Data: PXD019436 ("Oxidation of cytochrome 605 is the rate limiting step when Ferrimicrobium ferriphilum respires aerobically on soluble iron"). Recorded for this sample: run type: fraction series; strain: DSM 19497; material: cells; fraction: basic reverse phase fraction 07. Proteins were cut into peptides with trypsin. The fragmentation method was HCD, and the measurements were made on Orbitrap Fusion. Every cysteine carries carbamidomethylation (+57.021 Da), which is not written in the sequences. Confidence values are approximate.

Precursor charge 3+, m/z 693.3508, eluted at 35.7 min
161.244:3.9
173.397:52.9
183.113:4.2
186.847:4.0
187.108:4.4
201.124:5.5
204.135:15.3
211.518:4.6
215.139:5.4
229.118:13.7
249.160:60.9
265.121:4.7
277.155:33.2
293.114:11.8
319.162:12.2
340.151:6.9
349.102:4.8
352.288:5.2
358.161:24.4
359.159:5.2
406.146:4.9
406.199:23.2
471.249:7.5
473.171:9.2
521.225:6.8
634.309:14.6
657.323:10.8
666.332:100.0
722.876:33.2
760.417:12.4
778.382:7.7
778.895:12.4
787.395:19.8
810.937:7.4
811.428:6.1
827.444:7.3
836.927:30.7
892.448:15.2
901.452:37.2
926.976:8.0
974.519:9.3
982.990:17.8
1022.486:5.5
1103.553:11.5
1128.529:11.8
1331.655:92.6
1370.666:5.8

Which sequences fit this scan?
IYEVEIPMEDVAEIKN[Deamidated]GK
P(correct): 99%

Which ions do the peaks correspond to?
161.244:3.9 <?>
173.397:52.9 <?>
183.113:4.2 <?>
186.847:4.0 <?>
187.108:4.4 <y2-NH3>
201.124:5.5 <internal-EV-CO>
204.135:15.3 <y2>
211.518:4.6 <?>
215.139:5.4 <?>
229.118:13.7 <internal-EV>
249.160:60.9 <a2>
265.121:4.7 <internal-YE-CO>
277.155:33.2 <b2>
293.114:11.8 <internal-YE>
319.162:12.2 <y3>
340.151:6.9 <internal-EVE-H2O>
349.102:4.8 <?>
352.288:5.2 <?>
358.161:24.4 <internal-EVE>
359.159:5.2 <?>
406.146:4.9 <?>
406.199:23.2 <b3>
471.249:7.5 <internal-EVEI>
473.171:9.2 <internal-PMED>
521.225:6.8 <internal-YEVE>
634.309:14.6 <b5>
657.323:10.8 <y12-H2O++>
666.332:100.0 <y12++>
722.876:33.2 <y13++>
760.417:12.4 <y7>
778.382:7.7 <y14-H2O++>
778.895:12.4 <?>
787.395:19.8 <y14++>
810.937:7.4 <?>
811.428:6.1 <?>
827.444:7.3 <?>
836.927:30.7 <y15++>
892.448:15.2 <y16-H2O++>
901.452:37.2 <y16++>
926.976:8.0 <?>
974.519:9.3 <y9>
982.990:17.8 <y17++>
1022.486:5.5 <?>
1103.553:11.5 <y10>
1128.529:11.8 <?>
1331.655:92.6 <y12>
1370.666:5.8 <?>

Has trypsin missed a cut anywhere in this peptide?
1, located after K15.